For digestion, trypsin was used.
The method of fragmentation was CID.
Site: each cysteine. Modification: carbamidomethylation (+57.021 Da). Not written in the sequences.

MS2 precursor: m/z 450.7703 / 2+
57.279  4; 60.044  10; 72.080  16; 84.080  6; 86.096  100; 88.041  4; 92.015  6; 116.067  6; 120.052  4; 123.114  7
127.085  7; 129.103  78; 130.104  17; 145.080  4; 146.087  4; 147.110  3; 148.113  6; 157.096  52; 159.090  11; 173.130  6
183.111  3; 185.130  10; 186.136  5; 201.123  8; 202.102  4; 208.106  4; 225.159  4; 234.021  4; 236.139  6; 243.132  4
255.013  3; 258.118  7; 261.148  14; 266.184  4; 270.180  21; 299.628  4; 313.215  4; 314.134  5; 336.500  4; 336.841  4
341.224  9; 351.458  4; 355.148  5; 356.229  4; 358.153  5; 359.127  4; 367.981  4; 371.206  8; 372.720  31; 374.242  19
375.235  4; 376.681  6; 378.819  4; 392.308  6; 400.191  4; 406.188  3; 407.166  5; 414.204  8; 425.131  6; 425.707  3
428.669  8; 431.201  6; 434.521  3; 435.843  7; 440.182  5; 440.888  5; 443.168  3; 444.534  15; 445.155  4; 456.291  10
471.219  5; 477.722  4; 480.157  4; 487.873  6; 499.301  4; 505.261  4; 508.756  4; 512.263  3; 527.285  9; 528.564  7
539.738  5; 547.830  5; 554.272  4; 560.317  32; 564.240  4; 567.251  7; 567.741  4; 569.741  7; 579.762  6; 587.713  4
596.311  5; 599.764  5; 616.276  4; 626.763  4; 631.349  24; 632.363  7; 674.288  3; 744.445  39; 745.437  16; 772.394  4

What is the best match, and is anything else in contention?
GVIAWLNK (highly likely, 95%)

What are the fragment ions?
y1 +K 147.110, y3 +LN 374.242, y4 +W 560.317, y5 +A 631.349, y6 +I 744.445, y6^2 372.720, b2 +GV 157.096, b3 +I 270.180, b4 +A 341.224, y3-18 356.229, a2 129.103, internal IAW 371.206, Imm-V 72.080, Imm-K-17 84.080, Imm-L/I 86.096, Imm-W 159.090, a2+i 130.104

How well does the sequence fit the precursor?
Theoretical m/z = 450.7687, thus error = +3.5 ppm.

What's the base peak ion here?
m/z 86.096: Imm-L/I, the immonium ion of leucine or isoleucine.